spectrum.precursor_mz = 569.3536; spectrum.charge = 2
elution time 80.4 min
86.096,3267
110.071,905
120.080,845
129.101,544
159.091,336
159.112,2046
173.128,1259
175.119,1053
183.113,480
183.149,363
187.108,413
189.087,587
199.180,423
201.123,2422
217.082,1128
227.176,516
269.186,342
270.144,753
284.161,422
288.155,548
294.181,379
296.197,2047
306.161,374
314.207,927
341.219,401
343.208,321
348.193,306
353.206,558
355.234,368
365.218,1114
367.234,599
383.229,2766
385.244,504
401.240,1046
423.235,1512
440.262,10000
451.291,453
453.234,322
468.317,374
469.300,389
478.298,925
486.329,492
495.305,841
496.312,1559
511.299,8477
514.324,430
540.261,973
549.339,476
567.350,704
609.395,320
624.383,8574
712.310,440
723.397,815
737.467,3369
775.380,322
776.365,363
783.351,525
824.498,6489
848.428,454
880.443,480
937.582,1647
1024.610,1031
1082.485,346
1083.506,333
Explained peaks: y1 +R (175.119), y3 +PA (343.208), y4 +P (440.262), y5 +A (511.299), y6 +L (624.383), y7 +L (737.467), y8 +S (824.498), y9 +L (937.582), y10 +S (1024.610), b2 +LS (201.123), b3 +L (314.207), b4 +S (401.240), b5 +L (514.324), y4-NH3 (423.235), b2-H2O (183.113), b3-H2O (296.197), b4-H2O (383.229), b5-H2O (496.312), b6-H2O (609.395), a2 (173.128), a5 (486.329), LL-CO internal (199.180), LL internal (227.176), SLS-H2O internal (270.144), SLS internal (288.155), SLLA internal (385.244), immonium L/I (86.096)
Candidates:
#1 LSLSLLAPPAR, probability 0.99
Formula: C52H92N14O14 | Monoisotopic mass: 1136.6917 Da | Share of listed intensity explained: 74% | Residues whose order the peaks leave open: P9-A10

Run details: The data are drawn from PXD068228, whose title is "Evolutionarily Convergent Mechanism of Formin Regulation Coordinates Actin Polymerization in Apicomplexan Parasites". In terms of species, the sample is from Toxoplasma gondii ME49. Sample conditions: strain: ME49; extract: in-gel tryptic digest. Proteins were proteolysed with trypsin. Instrument = Orbitrap Eclipse.